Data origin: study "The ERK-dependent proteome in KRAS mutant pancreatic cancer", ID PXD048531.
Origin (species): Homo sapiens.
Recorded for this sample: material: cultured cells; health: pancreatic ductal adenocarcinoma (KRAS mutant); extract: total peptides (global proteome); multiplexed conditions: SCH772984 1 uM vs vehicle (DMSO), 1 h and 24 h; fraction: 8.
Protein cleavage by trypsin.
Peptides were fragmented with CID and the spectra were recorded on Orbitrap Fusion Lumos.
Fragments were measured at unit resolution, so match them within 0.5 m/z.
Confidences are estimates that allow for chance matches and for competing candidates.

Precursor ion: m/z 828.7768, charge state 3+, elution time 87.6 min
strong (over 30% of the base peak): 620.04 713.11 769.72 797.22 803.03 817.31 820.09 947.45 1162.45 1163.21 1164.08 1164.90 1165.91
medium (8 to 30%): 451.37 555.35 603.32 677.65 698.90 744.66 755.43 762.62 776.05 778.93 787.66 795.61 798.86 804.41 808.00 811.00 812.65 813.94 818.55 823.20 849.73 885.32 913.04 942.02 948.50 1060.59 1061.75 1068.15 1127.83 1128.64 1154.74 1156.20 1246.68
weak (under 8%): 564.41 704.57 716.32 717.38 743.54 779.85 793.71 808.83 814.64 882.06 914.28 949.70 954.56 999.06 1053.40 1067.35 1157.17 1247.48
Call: [TMTpro]-K[TMTpro]ENEEWIC[Carbamidomethyl]AINNISR - 99%
Chemical formula: C95[13C]14H176N26[15N]4O33S
Intensity explained: 28%
Backbone bonds with an ion: 7 of 14
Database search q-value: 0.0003
Taxon: Homo sapiens
Marked peaks: 603.32 is y5; 716.32 is y6; 787.66 is y7; 947.45 is y8; 1060.59 is y9; 1246.68 is y10; 555.35 is b4++; 620.04 is b5++; 713.11 is b6++; 769.72 is b7++; 849.73 is b8++; 885.32 is b9++; 948.50 is y8 iso1; 1061.75 is y9 iso1; 1247.48 is y10 iso1